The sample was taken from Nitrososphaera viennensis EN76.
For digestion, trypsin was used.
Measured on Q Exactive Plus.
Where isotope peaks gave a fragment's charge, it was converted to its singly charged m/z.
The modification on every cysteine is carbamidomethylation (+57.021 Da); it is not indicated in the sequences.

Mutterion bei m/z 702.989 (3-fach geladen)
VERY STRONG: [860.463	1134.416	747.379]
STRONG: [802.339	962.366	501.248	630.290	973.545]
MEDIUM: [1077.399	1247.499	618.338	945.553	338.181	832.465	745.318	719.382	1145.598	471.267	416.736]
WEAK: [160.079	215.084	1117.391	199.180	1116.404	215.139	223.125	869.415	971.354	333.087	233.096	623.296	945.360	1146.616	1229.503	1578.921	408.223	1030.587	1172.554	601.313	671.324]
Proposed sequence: SRNLFELIGDCGDEYRY, confident
Elemental formula: C91H135N25O31S
Theoretical neutral mass: 2105.9477 Da
Intensity explained: 92%
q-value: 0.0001
Source protein: Oxidoreductase, aldo/keto reductase family (NVIE_028260, A0A060HPN4)
Organism: Nitrososphaera viennensis
Peak annotations:
- 333.087: internal GDC
- 338.181: y2
- 471.267: b4
- 501.248: y3
- 601.313: b5-NH3
- 618.338: b5
- 630.290: y4
- 719.382: a6
- 745.318: y5
- 747.379: b6
- 802.339: y6
- 832.465: a7
- 860.463: b7
- 945.553: a8
- 962.366: y7
- 973.545: b8
- 1077.399: y8
- 1116.404: y9-H2O
- 1117.391: y9-NH3
- 1134.416: y9
- 1145.598: b10
- 1229.503: y10-H2O
- 1247.499: y10